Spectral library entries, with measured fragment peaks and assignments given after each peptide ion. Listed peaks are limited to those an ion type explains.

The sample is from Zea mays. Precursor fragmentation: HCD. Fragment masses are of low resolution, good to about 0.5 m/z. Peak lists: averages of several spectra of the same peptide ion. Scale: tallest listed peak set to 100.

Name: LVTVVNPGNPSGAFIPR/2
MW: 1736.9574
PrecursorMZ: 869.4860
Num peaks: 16
272.1 22 y2
395.2 26 b4-H2O
626.5 3 b6
747.5 3 y7
844.4 37 y8
1015.5 12 y10
1095.5 3 y11-NH3
1112.5 100 y11
1113.5 42 y11 13C
1208.6 5 y12-H2O
1226.6 52 y12
1227.6 26 y12 13C
1325.7 30 y13
1326.6 12 y13 13C
1336.8 3 b14-NH3
1424.7 4 y14
Estimated probability: 0.99